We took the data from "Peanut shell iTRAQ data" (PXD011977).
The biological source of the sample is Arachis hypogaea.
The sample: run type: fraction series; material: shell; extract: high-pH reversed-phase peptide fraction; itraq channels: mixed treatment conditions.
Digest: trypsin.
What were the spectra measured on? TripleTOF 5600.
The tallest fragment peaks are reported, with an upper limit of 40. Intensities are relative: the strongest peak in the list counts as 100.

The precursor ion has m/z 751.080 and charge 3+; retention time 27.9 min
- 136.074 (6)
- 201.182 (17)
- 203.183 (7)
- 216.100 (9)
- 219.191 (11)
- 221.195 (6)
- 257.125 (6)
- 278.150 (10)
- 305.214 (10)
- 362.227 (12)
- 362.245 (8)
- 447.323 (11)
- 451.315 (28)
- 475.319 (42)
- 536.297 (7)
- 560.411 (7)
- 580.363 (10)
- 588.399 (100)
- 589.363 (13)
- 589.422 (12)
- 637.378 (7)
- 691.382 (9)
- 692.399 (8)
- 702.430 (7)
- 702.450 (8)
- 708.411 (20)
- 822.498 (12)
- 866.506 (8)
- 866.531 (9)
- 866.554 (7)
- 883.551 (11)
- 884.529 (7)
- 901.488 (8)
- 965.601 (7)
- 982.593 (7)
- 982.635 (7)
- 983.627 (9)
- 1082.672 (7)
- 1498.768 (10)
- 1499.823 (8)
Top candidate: (+304.21)-VNALYSTPSIYTDAK(+304.21)
P(correct): 60%
Alternative assignments: (+304.21)-VNALYSTPSLYTDAK(+304.21), 30%
The I/L forms fit the peaks equally well.
Measured neutral mass: 2250.218 Da
Assigned peaks, taking the likeliest candidate:
451.315 → y1
589.363 → b3
901.488 → y5
637.378 → y3
136.074 → immonium Y